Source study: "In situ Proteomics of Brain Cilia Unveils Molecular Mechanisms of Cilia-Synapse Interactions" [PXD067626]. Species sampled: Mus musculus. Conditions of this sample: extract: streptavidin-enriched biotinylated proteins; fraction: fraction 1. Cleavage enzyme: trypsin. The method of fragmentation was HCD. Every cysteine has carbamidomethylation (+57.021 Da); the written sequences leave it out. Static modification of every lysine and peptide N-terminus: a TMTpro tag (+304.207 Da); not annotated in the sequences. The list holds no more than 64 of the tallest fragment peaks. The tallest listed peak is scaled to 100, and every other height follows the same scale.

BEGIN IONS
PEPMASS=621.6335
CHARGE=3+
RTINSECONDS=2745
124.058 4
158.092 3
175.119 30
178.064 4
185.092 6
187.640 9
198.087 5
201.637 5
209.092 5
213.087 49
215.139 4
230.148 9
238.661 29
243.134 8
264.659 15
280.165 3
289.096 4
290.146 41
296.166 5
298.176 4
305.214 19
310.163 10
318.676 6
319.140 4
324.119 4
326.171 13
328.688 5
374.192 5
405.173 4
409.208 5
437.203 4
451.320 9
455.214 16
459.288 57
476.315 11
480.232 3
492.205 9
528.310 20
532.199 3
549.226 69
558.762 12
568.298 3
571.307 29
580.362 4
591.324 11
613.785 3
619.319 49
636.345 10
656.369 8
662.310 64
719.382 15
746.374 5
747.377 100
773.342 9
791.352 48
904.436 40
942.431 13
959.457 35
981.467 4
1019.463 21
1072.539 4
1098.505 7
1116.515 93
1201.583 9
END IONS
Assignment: PGCQPDLELGSDDR
Assignment confidence: high
Modified residues: only the fixed ones
Calculated monoisotopic mass: 1861.8801 Da
Error: -0.8 ppm
Cleavages seen: 12 of 13
Protein: Ryanodine receptor 2 (Ryr2, E9Q401)
Position in protein: 1120-1133
Organism: Mus musculus
Order taken from the database: P1-G2
Peak identities: {"158.092": "y1-NH3", "175.119": "y1", "185.092": "int(PD-CO)", "213.087": "int(PD)", "215.139": "int(LE-CO)", "243.134": "int(LE)", "289.096": "int(CQ)", "290.146": "y2", "305.214": "cleaved tag", "326.171": "int(PDL)", "405.173": "y3", "455.214": "int(PDLE)", "459.288": "b2", "492.205": "y4", "532.199": "y5-NH3", "549.226": "y5", "558.762": "y10²⁺", "568.298": "int(PDLEL)", "591.324": "a3", "613.785": "y11-H2O²⁺", "619.319": "b3", "662.310": "y6", "719.382": "a4", "747.377": "b4", "773.342": "y7-H2O", "791.352": "y7", "904.436": "y8", "942.431": "b6-NH3", "959.457": "b6", "1019.463": "y9", "1072.539": "b7", "1098.505": "y10-H2O", "1116.515": "y10", "1201.583": "b8"}